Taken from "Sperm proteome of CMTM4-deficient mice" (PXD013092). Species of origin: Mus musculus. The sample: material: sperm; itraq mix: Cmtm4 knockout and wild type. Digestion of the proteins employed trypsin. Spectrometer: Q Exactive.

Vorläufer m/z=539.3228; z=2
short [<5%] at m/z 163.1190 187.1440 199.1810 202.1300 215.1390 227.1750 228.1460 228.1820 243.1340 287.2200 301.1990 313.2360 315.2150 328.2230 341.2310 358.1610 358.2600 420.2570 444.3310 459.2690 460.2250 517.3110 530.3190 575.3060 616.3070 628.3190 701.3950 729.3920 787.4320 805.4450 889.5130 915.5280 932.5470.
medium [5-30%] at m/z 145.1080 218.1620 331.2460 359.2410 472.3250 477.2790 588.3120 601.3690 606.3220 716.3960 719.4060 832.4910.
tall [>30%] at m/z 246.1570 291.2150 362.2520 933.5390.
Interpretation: (+144.10)-TIIEDAK(+144.10)
Conf.: confident
Not ruled out: -
Mods: an iTRAQ 4-plex tag on the N-terminus and an iTRAQ 4-plex tag on K7 | Theoretical neutral mass: 1076.6321 Da | Mass error: -1.0 ppm | Share of listed intensity explained: 84% | Backbone bonds with an ion: 6 of 6 | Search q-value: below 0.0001 | Source protein: MICOS complex subunit Mic60 (Immt, Q8CAQ8) | Location: 306-312 | Precursor neutral mass: 1076.631 Da | Stretches of unproven order: none
Ions assigned:
* 145.1080 = cleaved tag
* 199.1810 = internal II-CO
* 215.1390 = internal IE-CO
* 218.1620 = a1
* 227.1750 = internal II
* 243.1340 = internal IE
* 246.1570 = b1
* 291.2150 = y1
* 331.2460 = a2
* 341.2310 = b2-H2O
* 358.1610 = internal IED
* 359.2410 = b2
* 362.2520 = y2
* 444.3310 = a3
* 459.2690 = y3-H2O
* 472.3250 = b3
* 477.2790 = y3
* 530.3190 = p-H2O²⁺
* 588.3120 = y4-H2O
* 601.3690 = b4
* 606.3220 = y4
* 701.3950 = y5-H2O
* 716.3960 = b5
* 719.4060 = y5
* 787.4320 = b6
* 832.4910 = y6